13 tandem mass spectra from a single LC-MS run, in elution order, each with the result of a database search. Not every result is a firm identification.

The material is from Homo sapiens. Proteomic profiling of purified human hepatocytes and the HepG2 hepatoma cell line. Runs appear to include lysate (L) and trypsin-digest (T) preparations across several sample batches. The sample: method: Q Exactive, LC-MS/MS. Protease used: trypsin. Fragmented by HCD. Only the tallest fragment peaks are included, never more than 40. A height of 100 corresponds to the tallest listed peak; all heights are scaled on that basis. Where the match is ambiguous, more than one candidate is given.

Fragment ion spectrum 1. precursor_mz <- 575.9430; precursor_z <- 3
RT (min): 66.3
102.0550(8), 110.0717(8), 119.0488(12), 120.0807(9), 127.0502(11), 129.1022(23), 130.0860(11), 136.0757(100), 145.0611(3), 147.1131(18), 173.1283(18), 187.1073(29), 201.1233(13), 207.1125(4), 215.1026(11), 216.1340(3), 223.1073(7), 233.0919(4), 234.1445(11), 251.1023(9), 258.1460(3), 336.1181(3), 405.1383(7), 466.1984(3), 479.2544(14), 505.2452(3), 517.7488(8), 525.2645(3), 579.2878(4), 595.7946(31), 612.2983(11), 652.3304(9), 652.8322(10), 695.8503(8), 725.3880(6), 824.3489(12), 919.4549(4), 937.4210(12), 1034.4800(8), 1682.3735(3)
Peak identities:
- 147.1131: y1 +K
- 234.1445: y2 +S
- 525.2645: y5 +GAY
- 612.2983: y6 +S
- 725.3880: y7 +L
- 919.4549: y9 +GH
- 1034.4800: y10 +N[Deamidated]
- 517.7488: y10^2+
- 595.7946: y12^2+ +GV
- 652.3304: y13^2+ +I
- 695.8503: y14^2+ +S
- 336.1181: b3 +GDY
- 129.1022: y1-H2O
- 130.0860: y1-NH3
- 216.1340: y2-H2O
- 405.1383: b4-H2O
- 145.0611: a2
- 173.1283: internal SI-CO
- 187.1073: internal VN[Deamidated]-CO
- 201.1233: internal SI
- 215.1026: internal VN[Deamidated]
- 223.1073: internal YS-CO
- 233.0919: internal YS-H2O
- 251.1023: internal YS
- 258.1460: internal SIG
- 110.0717: imm(H)
- 136.0757: imm(Y)
- 652.8322: y13^2+ iso1
What it could be:
1) GDYSIGVN[Deamidated]GHLSGAYSK - 0.99
Monoisotopic mass: 1724.8006 Da
Explained intensity: 80%
Measured neutral mass: 1724.807 Da

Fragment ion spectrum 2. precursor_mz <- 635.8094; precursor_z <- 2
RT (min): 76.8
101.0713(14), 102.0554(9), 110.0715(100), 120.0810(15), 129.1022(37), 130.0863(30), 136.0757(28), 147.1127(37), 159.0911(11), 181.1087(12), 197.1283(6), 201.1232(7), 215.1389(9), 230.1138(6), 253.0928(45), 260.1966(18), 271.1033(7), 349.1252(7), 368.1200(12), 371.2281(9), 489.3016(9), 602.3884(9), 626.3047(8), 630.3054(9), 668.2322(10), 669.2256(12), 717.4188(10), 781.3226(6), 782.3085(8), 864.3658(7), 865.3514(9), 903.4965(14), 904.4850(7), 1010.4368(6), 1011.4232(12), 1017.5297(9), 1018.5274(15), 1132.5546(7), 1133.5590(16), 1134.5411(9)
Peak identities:
- 147.1127: y1 +K
- 260.1966: y2 +L
- 489.3016: y4 +TQ
- 602.3884: y5 +L
- 717.4188: y6 +D
- 903.4965: y7 +W
- 1018.5274: y8 +N[Deamidated]
- 1133.5590: y9 +D
- 253.0928: b2 +HD
- 368.1200: b3 +N[Deamidated]
- 669.2256: b5 +WD
- 782.3085: b6 +L
- 1011.4232: b8 +TQ
- 129.1022: y1-H2O
- 130.0863: y1-NH3
- 371.2281: y3-NH3
- 865.3514: b7-H2O
- 197.1283: internal LT-H2O
- 215.1389: internal LT
- 230.1138: internal TQ
- 101.0713: imm(Q)
- 110.0715: imm(H)
- 159.0911: imm(W)
What it could be:
1) HDN[Deamidated]WDLTQLK - 0.99
Monoisotopic mass: 1269.5990 Da
Explained intensity: 73%
Measured neutral mass: 1269.604 Da

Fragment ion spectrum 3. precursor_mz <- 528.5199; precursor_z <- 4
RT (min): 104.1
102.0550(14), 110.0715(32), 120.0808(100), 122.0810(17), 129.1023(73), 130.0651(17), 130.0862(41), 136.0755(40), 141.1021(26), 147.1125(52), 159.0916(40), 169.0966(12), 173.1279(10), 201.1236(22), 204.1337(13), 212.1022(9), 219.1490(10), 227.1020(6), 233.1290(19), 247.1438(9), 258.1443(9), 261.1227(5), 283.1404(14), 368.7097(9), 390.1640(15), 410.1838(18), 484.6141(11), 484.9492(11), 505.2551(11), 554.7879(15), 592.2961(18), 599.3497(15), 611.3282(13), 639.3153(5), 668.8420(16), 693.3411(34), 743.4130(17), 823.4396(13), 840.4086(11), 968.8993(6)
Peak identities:
- 147.1125: y1 +K
- 599.3497: y6
- 368.7097: y7^2+ +H
- 823.4396: y8 +S
- 554.7879: y11^2+ +DGI
- 611.3282: y12^2+ +L
- 668.8420: y13^2+ +N[Deamidated]
- 169.0966: b2 +AP
- 129.1023: y1-H2O
- 130.0862: y1-NH3
- 141.1021: a2
- 258.1443: internal GIS
- 283.1404: internal APN
- 390.1640: internal PYE
- 102.0550: imm(E)
- 110.0715: imm(H)
- 136.0755: imm(Y)
- 159.0916: imm(W)
What it could be:
1) APYEWKN[Deamidated]LDGISHAPNAVK - 0.90
Monoisotopic mass: 2110.0484 Da
Explained intensity: 54%
Measured neutral mass: 2110.050 Da

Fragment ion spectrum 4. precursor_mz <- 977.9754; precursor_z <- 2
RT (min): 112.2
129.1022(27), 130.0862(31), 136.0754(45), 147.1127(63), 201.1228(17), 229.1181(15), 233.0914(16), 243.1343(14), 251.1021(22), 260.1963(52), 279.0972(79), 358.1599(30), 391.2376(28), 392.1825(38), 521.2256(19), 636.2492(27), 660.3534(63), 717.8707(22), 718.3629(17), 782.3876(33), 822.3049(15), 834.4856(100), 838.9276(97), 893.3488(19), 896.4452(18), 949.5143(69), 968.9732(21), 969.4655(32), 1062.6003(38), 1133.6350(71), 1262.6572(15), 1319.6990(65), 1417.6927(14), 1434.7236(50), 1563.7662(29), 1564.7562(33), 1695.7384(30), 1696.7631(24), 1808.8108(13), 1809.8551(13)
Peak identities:
- 147.1127: y1 +K
- 260.1963: y2 +I
- 391.2376: y3 +M
- 834.4856: y7
- 949.5143: y8 +D
- 1062.6003: y9 +I
- 1133.6350: y10 +A
- 1319.6990: y12 +GE
- 660.3534: y12^2+
- 1434.7236: y13 +D
- 717.8707: y13^2+
- 1563.7662: y14 +E
- 782.3876: y14^2+
- 838.9276: y15^2+ +I
- 896.4452: y16^2+ +D
- 279.0972: b2 +YD
- 392.1825: b3 +I
- 521.2256: b4 +E
- 636.2492: b5 +D
- 822.3049: b7 +GE
- 893.3488: b8 +A
- 1695.7384: b15
- 129.1022: y1-H2O
- 130.0862: y1-NH3
- 1417.6927: y13-NH3
- 251.1021: a2
- 968.9732: precursor-H2O^2+
- 969.4655: precursor-NH3^2+
- 201.1228: internal SL
- 229.1181: internal DI
- 243.1343: internal IE
- 358.1599: internal DIE
- 136.0754: imm(Y)
- 1564.7562: y14 iso1
What it could be:
1) YDIEDGEAIDSRSLMIK - 0.99
Monoisotopic mass: 1953.9354 Da
Explained intensity: 93%
Measured neutral mass: 1953.936 Da

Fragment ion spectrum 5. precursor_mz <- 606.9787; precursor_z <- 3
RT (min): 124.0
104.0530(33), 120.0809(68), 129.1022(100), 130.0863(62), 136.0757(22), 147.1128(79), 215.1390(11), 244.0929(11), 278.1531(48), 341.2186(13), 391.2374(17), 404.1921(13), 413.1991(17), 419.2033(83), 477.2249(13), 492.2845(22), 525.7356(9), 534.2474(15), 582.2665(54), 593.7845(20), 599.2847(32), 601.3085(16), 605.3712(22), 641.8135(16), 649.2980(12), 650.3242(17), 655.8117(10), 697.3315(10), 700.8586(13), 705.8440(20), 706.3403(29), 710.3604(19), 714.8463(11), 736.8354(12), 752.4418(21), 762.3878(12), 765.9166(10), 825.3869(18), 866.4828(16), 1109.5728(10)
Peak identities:
- 147.1128: y1 +K
- 278.1531: y2 +M
- 391.2374: y3 +L
- 492.2845: y4 +T
- 605.3712: y5 +L
- 752.4418: y6 +F
- 866.4828: y7 +N
- 1109.5728: y9 +DQ
- 700.8586: y11^2+ +YK
- 419.2033: b3 +RFD
- 582.2665: b4 +Y
- 710.3604: b5 +K
- 825.3869: b6 +D
- 413.1991: b6^2+
- 477.2249: b7^2+ +Q
- 534.2474: b8^2+ +N
- 714.8463: b11^2+ +FLT
- 129.1022: y1-H2O
- 130.0863: y1-NH3
- 404.1921: b6-H2O^2+
- 525.7356: b8-NH3^2+
- 655.8117: b10-NH3^2+
- 705.8440: b11-H2O^2+
- 706.3403: b11-NH3^2+
- 762.3878: b12-H2O^2+
- 601.3085: precursor-NH3^3+
- 215.1390: internal LT
- 244.0929: internal DQ
- 104.0530: imm(M)
- 120.0809: imm(F)
- 136.0757: imm(Y)
What it could be:
1) RFDYKDQNFLTLMK - 0.99
Monoisotopic mass: 1817.9134 Da
Explained intensity: 86%
Measured neutral mass: 1817.914 Da

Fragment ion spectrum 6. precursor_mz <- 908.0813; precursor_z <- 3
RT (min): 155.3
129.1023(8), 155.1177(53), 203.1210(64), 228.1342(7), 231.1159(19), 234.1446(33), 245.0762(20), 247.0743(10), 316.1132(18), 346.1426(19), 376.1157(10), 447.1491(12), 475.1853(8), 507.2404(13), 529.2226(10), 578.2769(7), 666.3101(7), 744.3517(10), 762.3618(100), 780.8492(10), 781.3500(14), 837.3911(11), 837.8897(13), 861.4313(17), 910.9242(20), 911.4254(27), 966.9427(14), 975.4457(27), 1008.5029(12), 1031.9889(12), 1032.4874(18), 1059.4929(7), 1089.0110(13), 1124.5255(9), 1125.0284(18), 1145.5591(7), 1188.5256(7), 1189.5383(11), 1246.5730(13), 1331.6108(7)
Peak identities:
- 234.1446: y2 +SK
- 507.2404: y5 +GTD
- 578.2769: y6 +A
- 762.3618: y8 +PS
- 861.4313: y9 +V
- 1008.5029: y10 +F
- 1145.5591: y11 +H
- 1331.6108: y13 +GE
- 666.3101: y13^2+
- 780.8492: y15^2+ +NN[Deamidated]
- 837.3911: y16^2+ +L
- 910.9242: y17^2+ +F
- 975.4457: y18^2+ +E
- 1031.9889: y19^2+ +L
- 1089.0110: y20^2+ +N
- 1124.5255: y21^2+ +A
- 1246.5730: y23^2+ +DE
- 231.1159: b2 +VM
- 346.1426: b3 +D
- 475.1853: b4 +E
- 129.1023: y1-H2O
- 744.3517: y8-H2O
- 203.1210: a2
- 228.1342: internal NL
- 245.0762: internal DE
- 247.0743: internal MD
- 316.1132: internal DEA
- 376.1157: internal MDE
- 529.2226: internal PSAGTD
- 781.3500: y15^2+ iso1
- 837.8897: y16^2+ iso1
- 911.4254: y17^2+ iso1
- 1032.4874: y19^2+ iso1
- 1125.0284: y21^2+ iso1
What it could be:
1) VMDEANLEFLNN[Deamidated]GEHFVPSAGTDSK - 0.85
2) VMDEANLEFLN[Deamidated]NGEHFVPSAGTDSK - 0.10
Too few site-determining ions to place the modification firmly.
Monoisotopic mass: 2721.2228 Da
Explained intensity: 85%
Measured neutral mass: 2721.222 Da

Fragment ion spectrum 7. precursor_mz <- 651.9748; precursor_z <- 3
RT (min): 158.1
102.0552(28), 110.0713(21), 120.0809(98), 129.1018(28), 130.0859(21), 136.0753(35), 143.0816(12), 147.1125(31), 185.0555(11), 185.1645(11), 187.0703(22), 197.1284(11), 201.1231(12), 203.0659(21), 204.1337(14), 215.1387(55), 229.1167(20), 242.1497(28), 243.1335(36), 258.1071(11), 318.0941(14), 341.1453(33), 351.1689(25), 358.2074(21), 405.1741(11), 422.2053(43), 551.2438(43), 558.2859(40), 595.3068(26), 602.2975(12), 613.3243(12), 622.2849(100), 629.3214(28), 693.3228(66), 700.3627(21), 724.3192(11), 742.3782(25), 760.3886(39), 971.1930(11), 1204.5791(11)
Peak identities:
- 147.1125: y1 +K
- 204.1337: y2 +G
- 351.1689: y3 +M[Oxidation]
- 422.2053: y4 +A
- 551.2438: y5 +E
- 622.2849: y6 +A
- 693.3228: y7 +A
- 243.1335: b2 +EL
- 760.3886: b6
- 129.1018: y1-H2O
- 130.0859: y1-NH3
- 358.2074: y4-CH4SO
- 558.2859: y6-CH4SO
- 629.3214: y7-CH4SO
- 700.3627: y8-CH4SO
- 595.3068: b5-H2O
- 742.3782: b6-H2O
- 102.0552: a1
- 215.1387: a2
- 143.0816: internal AA
- 185.0555: internal DS-H2O
- 187.0703: internal DA
- 201.1231: internal ID-CO
- 203.0659: internal DS
- 229.1167: internal ID
- 242.1497: internal LQ
- 258.1071: internal QE
- 318.0941: internal DSD
- 405.1741: internal QEF
- 120.0809: imm(F)
What it could be:
1) ELLQEFIDSDAAAEAM[Oxidation]GK - 0.99
Monoisotopic mass: 1952.9037 Da
Explained intensity: 85%
Measured neutral mass: 1952.903 Da

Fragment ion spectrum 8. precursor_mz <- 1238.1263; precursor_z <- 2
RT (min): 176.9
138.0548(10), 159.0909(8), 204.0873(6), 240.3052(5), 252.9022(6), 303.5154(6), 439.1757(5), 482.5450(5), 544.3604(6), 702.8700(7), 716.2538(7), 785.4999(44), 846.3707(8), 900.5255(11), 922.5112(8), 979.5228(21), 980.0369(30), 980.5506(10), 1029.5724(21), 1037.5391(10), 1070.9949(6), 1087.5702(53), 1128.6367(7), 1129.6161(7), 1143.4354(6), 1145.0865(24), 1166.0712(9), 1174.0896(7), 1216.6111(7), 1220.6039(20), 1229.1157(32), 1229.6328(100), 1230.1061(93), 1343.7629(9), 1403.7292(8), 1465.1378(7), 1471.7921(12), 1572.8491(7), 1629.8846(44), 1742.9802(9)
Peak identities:
- 544.3604: y5
- 785.4999: y7 +QL
- 900.5255: y8 +D
- 1029.5724: y9 +E
- 1128.6367: y10 +V
- 1471.7921: y13 +EIT
- 1572.8491: y14 +T
- 1629.8846: y15 +G
- 1742.9802: y16 +L
- 922.5112: y17^2+ +T
- 979.5228: y18^2+ +N
- 1087.5702: y20^2+ +TD
- 1145.0865: y21^2+ +N[Deamidated]
- 846.3707: b7
- 716.2538: b6-NH3
- 1229.1157: precursor-H2O^2+
- 159.0909: imm(W)
What it could be:
1) WN[Deamidated]TDNTLGTEITVEDQLARGLK - 0.80
2) WNTDN[Deamidated]TLGTEITVEDQLARGLK - 0.15
Too few site-determining ions to place the modification firmly.
Measured neutral mass: 2474.238 Da

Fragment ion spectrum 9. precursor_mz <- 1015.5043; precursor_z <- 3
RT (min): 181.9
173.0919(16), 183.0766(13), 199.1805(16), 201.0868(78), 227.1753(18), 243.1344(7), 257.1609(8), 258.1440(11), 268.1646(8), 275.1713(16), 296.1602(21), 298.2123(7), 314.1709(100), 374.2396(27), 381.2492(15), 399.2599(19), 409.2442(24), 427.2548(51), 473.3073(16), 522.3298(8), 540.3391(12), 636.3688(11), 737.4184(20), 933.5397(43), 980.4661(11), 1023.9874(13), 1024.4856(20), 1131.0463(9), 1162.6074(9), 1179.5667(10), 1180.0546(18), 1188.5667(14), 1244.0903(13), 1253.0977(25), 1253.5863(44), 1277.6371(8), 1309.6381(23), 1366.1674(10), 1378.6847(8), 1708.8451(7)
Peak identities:
- 275.1713: y2 +QK
- 374.2396: y3 +V
- 473.3073: y4 +V
- 636.3688: y5 +Y
- 737.4184: y6 +T
- 933.5397: y8 +PV
- 1162.6074: y10 +ND
- 1277.6371: y11 +D
- 1378.6847: y12 +T
- 980.4661: y17^2+
- 1023.9874: y18^2+ +S
- 1131.0463: y20^2+ +TL
- 1188.5667: y21^2+ +D
- 1309.6381: y23^2+ +IE
- 1366.1674: y24^2+ +L
- 201.0868: b2 +EA
- 314.1709: b3 +L
- 427.2548: b4 +L
- 540.3391: b5 +I
- 257.1609: y2-H2O
- 258.1440: y2-NH3
- 1179.5667: y21-H2O^2+
- 1180.0546: y21-NH3^2+
- 1244.0903: y22-H2O^2+
- 183.0766: b2-H2O
- 296.1602: b3-H2O
- 409.2442: b4-H2O
- 522.3298: b5-H2O
- 173.0919: a2
- 399.2599: a4
- 199.1805: internal LL-CO
- 227.1753: internal LL
- 243.1344: internal IE
- 298.2123: internal ALL
- 1024.4856: y18^2+ iso1
What it could be:
1) EALLIEDTLSN[Deamidated]HTDLTDNDPVTYVVQK - 0.99
Monoisotopic mass: 3043.4874 Da
Explained intensity: 88%
Measured neutral mass: 3043.491 Da

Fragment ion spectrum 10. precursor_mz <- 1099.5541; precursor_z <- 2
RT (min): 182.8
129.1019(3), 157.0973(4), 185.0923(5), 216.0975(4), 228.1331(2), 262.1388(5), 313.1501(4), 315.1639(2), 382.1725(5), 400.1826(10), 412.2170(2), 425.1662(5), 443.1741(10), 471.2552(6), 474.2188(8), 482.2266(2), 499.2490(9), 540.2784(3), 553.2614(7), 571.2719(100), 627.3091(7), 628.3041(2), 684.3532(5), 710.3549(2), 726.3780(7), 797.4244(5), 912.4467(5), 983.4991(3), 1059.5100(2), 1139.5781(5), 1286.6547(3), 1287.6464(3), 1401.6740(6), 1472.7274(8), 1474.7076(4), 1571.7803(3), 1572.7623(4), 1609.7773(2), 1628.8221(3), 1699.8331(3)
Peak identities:
- 262.1388: y2 +DK
- 474.2188: y4 +PD
- 571.2719: y5 +P
- 684.3532: y6 +L
- 983.4991: y9 +ADL
- 1139.5781: y11 +GV
- 1472.7274: y14 +ADF
- 1571.7803: y15 +V
- 1699.8331: y16 +Q
- 185.0923: b2 +SP
- 400.1826: b4 +SQ
- 499.2490: b5 +V
- 627.3091: b6 +Q
- 726.3780: b7 +V
- 797.4244: b8 +A
- 912.4467: b9 +D
- 1059.5100: b10 +F
- 1286.6547: b13 +GVA
- 1401.6740: b14 +D
- 129.1019: y1-H2O
- 553.2614: y5-H2O
- 382.1725: b4-H2O
- 482.2266: b5-NH3
- 157.0973: a2
- 471.2552: a5
- 216.0975: internal SQ
- 228.1331: internal QV
- 313.1501: internal PSQ
- 315.1639: internal SQV
- 412.2170: internal PSQV
- 425.1662: internal PPDD
- 540.2784: internal PSQVQ
What it could be:
1) SPSQVQVADFGVADLLPPDDK - 0.99
Monoisotopic mass: 2197.0903 Da
Explained intensity: 89%
Measured neutral mass: 2197.094 Da

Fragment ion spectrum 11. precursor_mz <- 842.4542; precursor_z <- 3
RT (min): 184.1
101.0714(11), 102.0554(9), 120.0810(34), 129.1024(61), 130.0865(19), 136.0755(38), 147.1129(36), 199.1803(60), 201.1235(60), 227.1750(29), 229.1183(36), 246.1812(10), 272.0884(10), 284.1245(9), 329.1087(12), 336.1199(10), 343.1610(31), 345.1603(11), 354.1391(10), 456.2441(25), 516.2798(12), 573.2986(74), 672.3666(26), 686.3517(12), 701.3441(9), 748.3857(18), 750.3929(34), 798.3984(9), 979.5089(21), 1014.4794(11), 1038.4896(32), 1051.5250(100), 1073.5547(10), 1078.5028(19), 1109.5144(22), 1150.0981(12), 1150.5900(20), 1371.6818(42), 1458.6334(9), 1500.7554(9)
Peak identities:
- 147.1129: y1 +K
- 516.2798: y6
- 573.2986: y7 +G
- 672.3666: y8 +V
- 1371.6818: y15
- 686.3517: y15^2+
- 750.3929: y16^2+ +K
- 1150.0981: y23^2+
- 227.1750: b2 +IL
- 456.2441: b4 +ND
- 129.1024: y1-H2O
- 130.0865: y1-NH3
- 199.1803: a2
- 284.1245: internal PGE
- 343.1610: internal LND
- 345.1603: internal NMV
- 102.0554: imm(E)
- 1150.5900: y23^2+ iso1
What it could be:
1) ILNDLNMVIKPGEMTALVGPSGAGK - 0.90
Monoisotopic mass: 2524.3393 Da
Explained intensity: 51%
Measured neutral mass: 2524.341 Da

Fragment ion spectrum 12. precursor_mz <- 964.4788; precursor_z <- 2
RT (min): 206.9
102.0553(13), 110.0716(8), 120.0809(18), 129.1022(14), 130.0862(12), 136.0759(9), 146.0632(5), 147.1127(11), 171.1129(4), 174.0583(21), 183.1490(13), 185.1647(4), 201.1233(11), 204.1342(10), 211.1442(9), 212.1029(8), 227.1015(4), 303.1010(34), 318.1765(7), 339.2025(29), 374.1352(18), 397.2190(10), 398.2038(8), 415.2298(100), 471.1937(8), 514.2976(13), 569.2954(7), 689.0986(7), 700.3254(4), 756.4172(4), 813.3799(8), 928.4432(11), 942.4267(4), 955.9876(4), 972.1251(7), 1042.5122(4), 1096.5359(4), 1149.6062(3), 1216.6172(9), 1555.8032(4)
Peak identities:
- 147.1127: y1 +K
- 204.1342: y2 +G
- 318.1765: y3 +N
- 415.2298: y4 +P
- 514.2976: y5 +V
- 756.4172: y7 +EL
- 1216.6172: y11
- 174.0583: b1 +[Acetyl]-M
- 303.1010: b2 +E
- 374.1352: b3 +A
- 471.1937: b4 +P
- 813.3799: b7 +LQT
- 942.4267: b8 +E
- 129.1022: y1-H2O
- 130.0862: y1-NH3
- 397.2190: y4-H2O
- 398.2038: y4-NH3
- 146.0632: a1
- 183.1490: internal PL-CO
- 211.1442: internal PL
- 212.1029: internal PN
- 339.2025: internal PLQ
- 569.2954: internal PLQTE
- 102.0553: imm(E)
What it could be:
1) [Acetyl]-MEAPLQTEMVELVPNGK - 0.99
Monoisotopic mass: 1926.9431 Da
Explained intensity: 78%
Measured neutral mass: 1926.943 Da

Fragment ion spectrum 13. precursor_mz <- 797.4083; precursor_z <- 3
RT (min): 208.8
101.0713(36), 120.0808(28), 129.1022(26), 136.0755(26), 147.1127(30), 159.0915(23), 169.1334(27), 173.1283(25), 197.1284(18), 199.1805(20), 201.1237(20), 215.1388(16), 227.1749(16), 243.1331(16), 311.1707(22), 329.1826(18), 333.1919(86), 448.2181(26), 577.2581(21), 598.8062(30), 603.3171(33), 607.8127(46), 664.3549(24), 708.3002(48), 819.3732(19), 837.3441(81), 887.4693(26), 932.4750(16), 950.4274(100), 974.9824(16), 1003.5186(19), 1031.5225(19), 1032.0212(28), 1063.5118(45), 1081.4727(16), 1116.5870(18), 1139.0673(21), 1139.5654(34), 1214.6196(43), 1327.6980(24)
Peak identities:
- 147.1127: y1 +K
- 333.1919: y2 +W
- 448.2181: y3 +D
- 577.2581: y4 +E
- 708.3002: y5 +M
- 837.3441: y6 +E
- 950.4274: y7 +I
- 1063.5118: y8 +L
- 974.9824: y16^2+
- 1031.5225: y17^2+ +L
- 1139.0673: y19^2+ +SQ
- 201.1237: b2 +IS
- 329.1826: b3 +Q
- 887.4693: b8
- 1214.6196: b11 +PTE
- 607.8127: b11^2+
- 1327.6980: b12 +L
- 664.3549: b12^2+
- 129.1022: y1-H2O
- 311.1707: b3-H2O
- 598.8062: b11-H2O^2+
- 173.1283: a2
- 197.1284: internal LT-H2O
- 199.1805: internal LL-CO
- 215.1388: internal LT
- 227.1749: internal LL
- 243.1331: internal EL
- 101.0713: imm(Q)
- 159.0915: imm(W)
- 1032.0212: y17^2+ iso1
- 1139.5654: y19^2+ iso1
What it could be:
1) ISQLTRMGPTELLIEMEDWK - 0.99
Monoisotopic mass: 2389.2022 Da
Explained intensity: 83%
Measured neutral mass: 2389.203 Da
Another precursor seems to contribute: VWGFYDGQQPVLAITDPDMIK (3+, m/z 798.40): y5 603.3171, y8 932.4750, y9 1003.5186, b9 1081.4727